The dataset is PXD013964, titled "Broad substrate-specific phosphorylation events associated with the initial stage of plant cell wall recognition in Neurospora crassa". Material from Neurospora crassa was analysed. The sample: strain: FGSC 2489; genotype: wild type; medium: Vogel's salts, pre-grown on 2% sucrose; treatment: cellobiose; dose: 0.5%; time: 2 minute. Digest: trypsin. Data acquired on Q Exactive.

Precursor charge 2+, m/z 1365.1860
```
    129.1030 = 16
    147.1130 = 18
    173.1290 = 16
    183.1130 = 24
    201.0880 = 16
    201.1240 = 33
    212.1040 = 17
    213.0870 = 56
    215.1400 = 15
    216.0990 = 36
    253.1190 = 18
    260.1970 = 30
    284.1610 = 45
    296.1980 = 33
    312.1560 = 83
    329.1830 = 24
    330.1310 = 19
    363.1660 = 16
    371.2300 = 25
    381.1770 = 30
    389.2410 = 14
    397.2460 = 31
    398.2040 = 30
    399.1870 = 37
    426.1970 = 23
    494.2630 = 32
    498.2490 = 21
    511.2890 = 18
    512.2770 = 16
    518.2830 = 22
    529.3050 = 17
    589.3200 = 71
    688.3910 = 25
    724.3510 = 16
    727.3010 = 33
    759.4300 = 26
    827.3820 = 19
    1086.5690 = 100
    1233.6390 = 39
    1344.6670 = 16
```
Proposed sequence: LSITNPDVWNDIQFPTEAVAEELK (90%)
Molecular formula: C123H189N29O41; Theoretical neutral mass: 2728.3596 Da; Precursor mass error: -0.8 ppm; Share of listed intensity explained: 82%; Bond coverage: 11 of 23; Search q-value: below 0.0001; Source protein: Eukaryotic translation initiation factor 2 subunit alpha (NCU08277, Q7S8J0); Measured neutral mass: 2728.357 Da; Stretches of unproven order: L1-S2, I3-N5, P6-Q13, P15-E17
Matched peaks:
| m/z | ion |
|---|---|
| 129.10 | y1-H2O |
| 147.11 | y1 |
| 173.13 | a2 |
| 183.11 | b2-H2O |
| 201.09 | int(EA) |
| 201.12 | b2 |
| 212.10 | int(NP) |
| 213.09 | int(PD) |
| 215.14 | int(IT) |
| 216.10 | int(TN) |
| 260.20 | y2 |
| 296.20 | b3-H2O |
| 312.16 | int(PDV) |
| 329.18 | int(ITN) |
| 330.13 | int(AEE) |
| 371.23 | y3-H2O |
| 389.24 | y3 |
| 397.25 | b4-H2O |
| 399.19 | int(PTEA) |
| 426.20 | int(NPDV) |
| 511.29 | b5-H2O |
| 512.28 | b5-NH3 |
| 518.28 | y4 |
| 529.31 | b5 |
| 589.32 | y5 |
| 688.39 | y6 |
| 724.35 | b7-NH3 |
| 727.30 | int(PDVWND) |
| 759.43 | y7 |
| 1086.57 | y10 |
| 1233.64 | y11 |
| 1344.67 | y12-NH3 |